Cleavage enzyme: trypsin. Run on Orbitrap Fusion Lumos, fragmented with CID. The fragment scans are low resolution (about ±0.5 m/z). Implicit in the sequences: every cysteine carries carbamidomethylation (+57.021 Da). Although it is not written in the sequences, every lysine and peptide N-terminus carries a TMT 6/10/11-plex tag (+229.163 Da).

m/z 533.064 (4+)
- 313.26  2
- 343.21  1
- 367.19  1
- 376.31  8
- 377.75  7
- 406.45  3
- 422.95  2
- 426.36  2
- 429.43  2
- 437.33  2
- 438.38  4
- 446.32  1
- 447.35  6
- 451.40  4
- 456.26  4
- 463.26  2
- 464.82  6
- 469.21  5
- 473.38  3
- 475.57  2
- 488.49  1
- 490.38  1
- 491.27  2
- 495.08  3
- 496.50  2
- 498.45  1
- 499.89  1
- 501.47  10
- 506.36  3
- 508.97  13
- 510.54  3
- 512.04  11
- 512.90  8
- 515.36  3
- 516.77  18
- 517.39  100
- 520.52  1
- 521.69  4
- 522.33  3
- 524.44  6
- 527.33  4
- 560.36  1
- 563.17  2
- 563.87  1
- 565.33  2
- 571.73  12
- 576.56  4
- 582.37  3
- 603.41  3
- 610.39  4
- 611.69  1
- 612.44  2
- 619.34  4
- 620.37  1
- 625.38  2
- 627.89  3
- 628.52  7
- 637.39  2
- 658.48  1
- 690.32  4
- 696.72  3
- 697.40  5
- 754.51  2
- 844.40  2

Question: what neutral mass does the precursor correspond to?
(m/z − 1.00728) × 4 = 2128.227 Da.

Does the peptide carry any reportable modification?
Yes. Modification list: oxidation on M1 and oxidation on M2.

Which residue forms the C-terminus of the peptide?
That is lysine (K).

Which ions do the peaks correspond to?
376.31: y1
571.73: y9²⁺
627.89: y10²⁺
690.32: y5

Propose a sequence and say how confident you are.
M(ox)M(ox)LTHLVVRPGLGSK
Match confidence: 0.99

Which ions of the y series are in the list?
y1, y5, y9 and y10.

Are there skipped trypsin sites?
No missed cleavages.